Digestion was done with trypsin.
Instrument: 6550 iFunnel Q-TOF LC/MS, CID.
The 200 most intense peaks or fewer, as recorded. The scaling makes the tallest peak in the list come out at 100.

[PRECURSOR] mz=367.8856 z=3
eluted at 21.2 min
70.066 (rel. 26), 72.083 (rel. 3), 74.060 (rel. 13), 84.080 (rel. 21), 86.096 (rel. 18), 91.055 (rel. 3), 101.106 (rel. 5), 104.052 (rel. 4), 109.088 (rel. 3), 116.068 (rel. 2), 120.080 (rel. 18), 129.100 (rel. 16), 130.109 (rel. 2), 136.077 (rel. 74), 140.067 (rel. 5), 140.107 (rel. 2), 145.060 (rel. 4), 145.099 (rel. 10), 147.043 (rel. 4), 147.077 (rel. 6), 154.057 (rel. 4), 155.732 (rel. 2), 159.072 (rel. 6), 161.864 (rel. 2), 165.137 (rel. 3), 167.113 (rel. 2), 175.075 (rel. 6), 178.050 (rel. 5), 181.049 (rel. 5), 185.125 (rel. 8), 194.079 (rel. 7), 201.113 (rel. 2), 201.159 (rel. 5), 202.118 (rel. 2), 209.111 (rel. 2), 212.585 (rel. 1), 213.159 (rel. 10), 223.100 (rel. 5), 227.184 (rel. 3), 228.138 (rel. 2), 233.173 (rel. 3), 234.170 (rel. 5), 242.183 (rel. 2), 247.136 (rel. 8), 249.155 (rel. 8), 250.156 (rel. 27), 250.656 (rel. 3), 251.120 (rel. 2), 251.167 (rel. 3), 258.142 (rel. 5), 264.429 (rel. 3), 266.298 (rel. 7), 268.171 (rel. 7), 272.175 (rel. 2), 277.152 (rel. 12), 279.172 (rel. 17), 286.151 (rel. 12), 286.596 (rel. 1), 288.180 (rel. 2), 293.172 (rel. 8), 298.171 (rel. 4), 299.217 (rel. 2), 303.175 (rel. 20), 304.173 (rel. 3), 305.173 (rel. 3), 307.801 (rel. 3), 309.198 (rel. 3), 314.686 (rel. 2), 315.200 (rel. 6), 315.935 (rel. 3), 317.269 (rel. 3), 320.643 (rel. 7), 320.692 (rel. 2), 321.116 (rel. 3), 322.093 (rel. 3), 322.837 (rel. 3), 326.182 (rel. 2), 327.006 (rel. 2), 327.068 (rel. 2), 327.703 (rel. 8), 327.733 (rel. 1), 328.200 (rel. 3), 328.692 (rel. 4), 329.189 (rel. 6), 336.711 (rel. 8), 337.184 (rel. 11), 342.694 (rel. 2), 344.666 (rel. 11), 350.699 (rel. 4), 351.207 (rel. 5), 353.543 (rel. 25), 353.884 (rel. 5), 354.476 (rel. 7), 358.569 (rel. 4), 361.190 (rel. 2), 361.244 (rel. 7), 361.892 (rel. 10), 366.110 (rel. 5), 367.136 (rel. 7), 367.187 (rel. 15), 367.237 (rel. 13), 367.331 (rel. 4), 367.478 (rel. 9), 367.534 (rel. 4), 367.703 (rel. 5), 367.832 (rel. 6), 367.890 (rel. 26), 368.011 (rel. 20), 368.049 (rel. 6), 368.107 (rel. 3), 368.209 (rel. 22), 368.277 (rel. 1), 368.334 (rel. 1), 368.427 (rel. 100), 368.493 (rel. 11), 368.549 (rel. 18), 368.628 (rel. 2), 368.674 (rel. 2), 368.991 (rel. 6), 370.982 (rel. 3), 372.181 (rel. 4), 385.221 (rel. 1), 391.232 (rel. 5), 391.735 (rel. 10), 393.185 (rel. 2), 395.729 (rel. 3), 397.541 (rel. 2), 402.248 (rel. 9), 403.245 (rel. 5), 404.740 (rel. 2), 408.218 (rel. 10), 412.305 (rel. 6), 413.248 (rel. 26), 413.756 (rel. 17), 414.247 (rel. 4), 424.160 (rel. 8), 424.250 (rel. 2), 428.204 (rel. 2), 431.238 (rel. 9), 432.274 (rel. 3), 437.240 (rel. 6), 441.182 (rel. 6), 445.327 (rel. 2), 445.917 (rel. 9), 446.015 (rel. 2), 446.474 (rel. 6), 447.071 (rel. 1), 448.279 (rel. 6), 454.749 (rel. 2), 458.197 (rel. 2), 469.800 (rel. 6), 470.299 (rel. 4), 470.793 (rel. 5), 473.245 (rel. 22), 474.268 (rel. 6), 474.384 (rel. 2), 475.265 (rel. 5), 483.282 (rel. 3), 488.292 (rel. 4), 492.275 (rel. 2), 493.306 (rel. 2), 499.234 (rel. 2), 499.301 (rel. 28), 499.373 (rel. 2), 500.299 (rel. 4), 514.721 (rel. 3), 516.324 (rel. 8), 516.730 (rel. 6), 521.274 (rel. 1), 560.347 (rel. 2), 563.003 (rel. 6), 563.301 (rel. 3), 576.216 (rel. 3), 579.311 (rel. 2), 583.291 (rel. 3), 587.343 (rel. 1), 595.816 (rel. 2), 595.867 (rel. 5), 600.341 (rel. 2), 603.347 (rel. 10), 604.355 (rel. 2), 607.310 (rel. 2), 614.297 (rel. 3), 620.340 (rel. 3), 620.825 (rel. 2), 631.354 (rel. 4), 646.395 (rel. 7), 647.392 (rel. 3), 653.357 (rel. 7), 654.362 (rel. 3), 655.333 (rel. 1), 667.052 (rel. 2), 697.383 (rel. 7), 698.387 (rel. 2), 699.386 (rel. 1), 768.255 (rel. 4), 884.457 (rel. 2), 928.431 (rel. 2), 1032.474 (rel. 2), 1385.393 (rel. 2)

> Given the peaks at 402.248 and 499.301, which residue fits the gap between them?
The residue matching the gap of 97.053 is proline (P), residue mass 97.053.

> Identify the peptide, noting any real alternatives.
YLKPTPVQR, very likely

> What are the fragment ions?
303.175 -> y2+, 402.248 -> y3+, 499.301 -> y4+, 250.156 -> y4++, 600.341 -> y5+, 697.383 -> y6+, 413.248 -> y7++, 469.800 -> y8++, 277.152 -> b2+, 603.347 -> b5+, 350.699 -> b6++, 286.151 -> y2-NH3+, 385.221 -> y3-NH3+, 404.740 -> y7-NH3++, 293.172 -> b5-H2O++, 391.232 -> b7-H2O++, 249.155 -> a2+, 424.250 -> int. KPTP, 70.066 -> imm. P, 72.083 -> imm. V, 74.060 -> imm. T, 84.080 -> imm. K-NH3, 86.096 -> imm. L/I, 101.106 -> imm. K, 136.077 -> imm. Y, 250.656 -> y4++ M+1, 470.299 -> y8++ M+1, 604.355 -> b5+ M+1, 698.387 -> y6+ M+1, 699.386 -> y6+ M+2

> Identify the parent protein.
RNA helicase (L484_007324, W9REH8, Morus notabilis), residues 166 to 174.

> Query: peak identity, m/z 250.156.
m/z 250.156 is y4++: the last 4 residues (PVQR), charge 2+.